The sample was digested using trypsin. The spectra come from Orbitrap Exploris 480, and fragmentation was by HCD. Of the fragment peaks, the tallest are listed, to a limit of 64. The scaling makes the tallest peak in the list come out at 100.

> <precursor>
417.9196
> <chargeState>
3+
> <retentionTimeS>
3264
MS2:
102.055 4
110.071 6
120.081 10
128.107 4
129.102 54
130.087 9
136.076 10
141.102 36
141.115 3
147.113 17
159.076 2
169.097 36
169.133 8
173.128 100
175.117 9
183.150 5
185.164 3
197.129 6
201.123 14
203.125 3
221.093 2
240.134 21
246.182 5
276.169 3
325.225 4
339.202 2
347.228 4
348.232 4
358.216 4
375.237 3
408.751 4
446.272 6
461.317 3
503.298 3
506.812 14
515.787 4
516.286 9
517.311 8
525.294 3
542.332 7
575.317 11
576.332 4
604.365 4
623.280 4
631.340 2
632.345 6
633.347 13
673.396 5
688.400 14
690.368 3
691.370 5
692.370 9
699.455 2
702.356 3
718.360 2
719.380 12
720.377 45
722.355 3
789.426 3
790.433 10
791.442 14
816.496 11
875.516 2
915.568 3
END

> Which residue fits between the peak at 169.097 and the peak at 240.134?
Delta = 71.037; match: alanine (A) (residue mass 71.037).

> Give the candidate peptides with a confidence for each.
APAPVKLEAVTR
ID confidence: high, 99%
Lower-ranked matches: none

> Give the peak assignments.
175.117 (y1 +R) | 276.169 (y2 +T) | 375.237 (y3 +V) | 446.272 (y4 +A) | 575.317 (y5 +E) | 688.400 (y6 +L) | 816.496 (y7 +K) | 408.751 (y7^2) | 915.568 (y8 +V) | 506.812 (y9^2 +P) | 542.332 (y10^2 +A) | 169.097 (b2 +AP) | 240.134 (b3 +A) | 358.216 (y3-NH3) | 141.102 (a2) | 325.225 (internal PVK) | 102.055 (immonium E)